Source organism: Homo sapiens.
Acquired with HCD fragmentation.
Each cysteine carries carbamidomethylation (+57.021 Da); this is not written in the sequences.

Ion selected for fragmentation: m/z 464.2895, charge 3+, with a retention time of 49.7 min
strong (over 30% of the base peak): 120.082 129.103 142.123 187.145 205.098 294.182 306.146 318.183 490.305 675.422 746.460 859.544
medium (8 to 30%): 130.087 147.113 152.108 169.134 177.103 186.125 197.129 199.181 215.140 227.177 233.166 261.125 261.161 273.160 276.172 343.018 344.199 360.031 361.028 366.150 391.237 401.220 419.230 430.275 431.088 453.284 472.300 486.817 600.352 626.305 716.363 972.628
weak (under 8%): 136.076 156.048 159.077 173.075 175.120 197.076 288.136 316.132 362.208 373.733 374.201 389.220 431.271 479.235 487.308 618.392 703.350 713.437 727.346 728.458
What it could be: {"ITGFLLAGKPVFK": "99%"}
Chemical formula: C69H111N15O15
Explained intensity: 75%
Cleavages seen: 9 of 12
From protein: Secretoglobin family 1D member 1 (SCGB1D1, O95968)
Protein positions: 31-43
Organism: Homo sapiens
Order not shown by the fragments: I1-T2, G3-F4, G8-K9
Interpreted peaks: 120.082: immonium F, 129.103: y1-H2O, 130.087: y1-NH3, 147.113: y1, 159.077: internal TG, 177.103: internal GF-CO, 186.125: internal GK, 187.145: a2, 197.129: y3^2, 199.181: internal LL-CO, 205.098: internal GF, 215.140: b2, 227.177: internal LL, 233.166: internal FL-CO, 261.161: internal FL, 276.172: y2-H2O, 288.136: internal TGF-H2O, 294.182: y2, 306.146: internal TGF, 318.183: internal GFL, 344.199: internal PVF, 373.733: y7^2, 391.237: a4, 401.220: b4-H2O, 419.230: b4, 430.275: y8^2, 486.817: y9^2, 490.305: y4, 675.422: y6, 746.460: y7, 859.544: y8, 972.628: y9